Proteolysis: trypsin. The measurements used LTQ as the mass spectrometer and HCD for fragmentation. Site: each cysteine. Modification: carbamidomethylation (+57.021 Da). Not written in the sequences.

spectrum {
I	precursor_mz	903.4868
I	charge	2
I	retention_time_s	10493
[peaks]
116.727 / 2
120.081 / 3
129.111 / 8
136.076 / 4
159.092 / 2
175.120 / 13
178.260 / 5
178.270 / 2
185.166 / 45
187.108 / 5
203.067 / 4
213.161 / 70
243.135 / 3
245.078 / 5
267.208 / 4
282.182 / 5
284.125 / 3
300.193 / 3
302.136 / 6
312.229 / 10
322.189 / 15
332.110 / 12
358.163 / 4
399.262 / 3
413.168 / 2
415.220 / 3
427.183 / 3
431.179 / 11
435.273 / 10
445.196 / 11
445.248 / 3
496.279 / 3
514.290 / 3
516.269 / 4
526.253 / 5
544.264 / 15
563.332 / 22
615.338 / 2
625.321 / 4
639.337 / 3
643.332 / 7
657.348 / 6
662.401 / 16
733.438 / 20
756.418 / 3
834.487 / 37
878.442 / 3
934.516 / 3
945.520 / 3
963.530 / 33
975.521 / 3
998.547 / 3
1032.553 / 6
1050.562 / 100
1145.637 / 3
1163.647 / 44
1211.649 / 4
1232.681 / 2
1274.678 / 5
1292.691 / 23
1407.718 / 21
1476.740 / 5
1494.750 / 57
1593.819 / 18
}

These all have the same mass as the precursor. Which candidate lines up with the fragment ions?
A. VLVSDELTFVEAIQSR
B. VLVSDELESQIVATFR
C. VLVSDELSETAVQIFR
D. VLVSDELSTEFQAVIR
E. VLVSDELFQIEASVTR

Option: C; peptide: VLVSDELSETAVQIFR. Counting the matched b and y ions gives 13 for A, 15 for B, 20 for C, 15 for D and 13 for E.

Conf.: near certain, 99%
Identified fragments:
120.081	imm(F)
175.120	y1
185.166	a2
187.108	int VS
203.067	int SD
213.161	b2
243.135	int EL
245.078	int DE
282.182	int LVS-H2O
284.125	int VSD-H2O
300.193	int LVS
302.136	int VSD
312.229	b3
322.189	y2
332.110	int SDE
358.163	int DEL
399.262	b4
415.220	int LVSD
431.179	int VSDE
435.273	y3
445.196	int SDEL
496.279	b5-H2O
514.290	b5
563.332	y4
615.338	a6
625.321	b6-H2O
643.332	b6
662.401	y5
733.438	y6
756.418	b7
834.487	y7
945.520	y8-H2O
963.530	y8
1032.553	y9-H2O
1050.562	y9
1145.637	y10-H2O
1163.647	y10
1274.678	y11-H2O
1292.691	y11
1407.718	y12
1476.740	y13-H2O
1494.750	y13
1593.819	y14